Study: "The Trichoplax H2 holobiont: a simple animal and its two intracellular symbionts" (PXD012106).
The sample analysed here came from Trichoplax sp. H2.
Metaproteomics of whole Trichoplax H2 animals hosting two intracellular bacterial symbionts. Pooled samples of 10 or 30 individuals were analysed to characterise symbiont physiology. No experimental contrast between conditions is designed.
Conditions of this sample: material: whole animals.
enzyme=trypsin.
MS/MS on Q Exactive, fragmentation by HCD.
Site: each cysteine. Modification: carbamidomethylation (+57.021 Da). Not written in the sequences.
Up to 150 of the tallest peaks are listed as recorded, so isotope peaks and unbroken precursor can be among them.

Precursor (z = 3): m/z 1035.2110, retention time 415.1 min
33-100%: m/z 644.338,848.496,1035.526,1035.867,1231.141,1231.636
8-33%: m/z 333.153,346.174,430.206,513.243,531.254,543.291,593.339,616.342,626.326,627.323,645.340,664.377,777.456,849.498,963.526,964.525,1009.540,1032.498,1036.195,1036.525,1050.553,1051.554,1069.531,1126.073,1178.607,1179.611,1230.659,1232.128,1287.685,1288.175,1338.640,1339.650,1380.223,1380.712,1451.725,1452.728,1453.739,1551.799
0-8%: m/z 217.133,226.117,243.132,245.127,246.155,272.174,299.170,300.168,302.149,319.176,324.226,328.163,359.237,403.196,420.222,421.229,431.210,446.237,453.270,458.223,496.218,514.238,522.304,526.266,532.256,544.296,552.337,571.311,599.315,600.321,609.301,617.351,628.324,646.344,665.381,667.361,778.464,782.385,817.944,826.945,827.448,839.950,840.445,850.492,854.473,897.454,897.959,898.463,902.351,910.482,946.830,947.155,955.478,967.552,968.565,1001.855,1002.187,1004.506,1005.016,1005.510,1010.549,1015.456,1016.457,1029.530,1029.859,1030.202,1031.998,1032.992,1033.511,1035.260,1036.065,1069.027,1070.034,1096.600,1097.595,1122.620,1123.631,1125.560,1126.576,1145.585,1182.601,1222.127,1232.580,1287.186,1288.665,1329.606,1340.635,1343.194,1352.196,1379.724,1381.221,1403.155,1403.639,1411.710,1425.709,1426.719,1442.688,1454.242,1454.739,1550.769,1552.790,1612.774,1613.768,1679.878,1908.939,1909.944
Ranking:
#1 TPFGQLPILEVDDKVLCQSN[+0.9840]AIAAYLAR - secure, 99%
PTMs: deamidation on N20
Theoretical neutral mass: 3102.6060 Da
Share of listed intensity explained: 52%
Protein match: Uncharacterized protein (TRIADDRAFT_37628, B3RW70)
Location: 48-75
Residues the ladder does not order: T1-F3, P7-I8, K14-V15, A27-R28
Fragment ions:
246.16,y2
359.24,y3
522.30,y4
593.34,y5
664.38,y6
777.46,y7
848.50,y8
963.53,y9
1050.55,y10
1178.61,y11
1338.64,y12
1451.73,y13
839.95,y15²⁺
897.45,y16²⁺
1908.94,y17
1004.51,y18²⁺
1069.03,y19²⁺
1125.56,y20²⁺
1287.19,y23²⁺
1379.72,y25²⁺
346.17,b3
403.20,b4
531.25,b5
644.34,b6
854.47,b8
967.55,b9
1096.60,b10
1425.71,b13
826.95,b15²⁺
1222.13,y22-NH3²⁺
328.16,b3-H2O
513.24,b5-H2O
626.33,b6-H2O
817.94,b15-H2O²⁺
616.34,a6
1029.53,precursor-NH3³⁺
217.13,internal PF-CO
243.13,internal LE
245.13,internal PF
299.17,internal GQL
302.15,internal PFG
324.23,internal LPI
333.15,internal FGQ
430.21,internal PFGQ
446.24,internal FGQL
453.27,internal PILE
458.22,internal VDDK
543.29,internal PFGQL
552.34,internal PILEV
667.36,internal PILEVD
431.21,internal PFGQ 13C
532.26,b5 13C
544.30,internal PFGQL 13C
617.35,a6 13C
645.34,b6 13C
646.34,b6 13C2
665.38,y6 13C
778.46,y7 13C
827.45,b15²⁺ 13C
840.45,y15²⁺ 13C
849.50,y8 13C
897.96,y16²⁺ 13C
898.46,y16²⁺ 13C2
964.53,y9 13C
1005.02,y18²⁺ 13C
1005.51,y18²⁺ 13C2
1029.86,precursor-NH3³⁺ 13C
1030.20,precursor-NH3³⁺ 13C2
1051.55,y10 13C
1069.53,y19²⁺ 13C
1070.03,y19²⁺ 13C2
1097.60,b10 13C
1179.61,y11 13C
1287.69,y23²⁺ 13C
1339.65,y12 13C
1380.22,y25²⁺ 13C
1426.72,b13 13C
1452.73,y13 13C
1453.74,y13 13C2
1454.74,y13 13C3
1909.94,y17 13C